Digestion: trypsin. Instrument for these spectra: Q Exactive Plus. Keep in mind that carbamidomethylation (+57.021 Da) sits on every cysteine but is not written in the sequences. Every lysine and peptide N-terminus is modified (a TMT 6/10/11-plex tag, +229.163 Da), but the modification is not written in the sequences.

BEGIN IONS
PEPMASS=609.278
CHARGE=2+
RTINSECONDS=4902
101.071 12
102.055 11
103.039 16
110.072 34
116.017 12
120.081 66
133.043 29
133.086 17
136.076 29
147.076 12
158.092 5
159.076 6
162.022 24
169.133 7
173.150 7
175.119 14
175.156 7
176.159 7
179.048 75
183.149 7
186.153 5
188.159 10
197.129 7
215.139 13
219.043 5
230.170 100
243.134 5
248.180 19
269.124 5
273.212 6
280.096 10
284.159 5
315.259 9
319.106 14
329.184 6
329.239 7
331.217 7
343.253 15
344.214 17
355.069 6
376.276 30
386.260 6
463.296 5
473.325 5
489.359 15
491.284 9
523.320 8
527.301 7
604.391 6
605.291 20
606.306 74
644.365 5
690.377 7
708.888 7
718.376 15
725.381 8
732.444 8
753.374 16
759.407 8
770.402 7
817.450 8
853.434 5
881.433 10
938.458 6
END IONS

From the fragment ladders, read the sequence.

The 2+ precursor ion, m/z 609.278, has neutral mass 1216.541 Da.

b series, read from the N-terminus, beginning at a proton (1.007):
b1 344.214: +343.207 = N with the terminal +229.16
b2 491.284: +147.070 = F
b3 606.306: +115.022 = D
b4 753.374: +147.068 = F
b5 881.433: +128.059 = Q
b6 938.458: +57.025 = G
What remains between the final b ion and the whole peptide (MH+, less water)? 261.08 = a gap that may be C(+57.02) + T, or M(+15.99) + N (this step gives no order)

Reading, N- to C-terminus: NFDFQG[gap 261.08] (unresolved stretches are given as masses).

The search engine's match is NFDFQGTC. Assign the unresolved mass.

TC(cam) weighs 261.078, for the gap of 261.08.
Calculated mass 1216.539 Da; observed 1216.541 Da.

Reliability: 0.99
Peak assignments: imm(Q) (101.071) | imm(F) (120.081) | imm(C(cam)) (133.043) | y1 (179.048) | cleaved tag (230.170) | y2 (280.096) | y3-H2O (319.106) | b1 (344.214) | b2 (491.284) | b3 (606.306) | a4 (725.381) | b4 (753.374) | b5 (881.433) | b6 (938.458)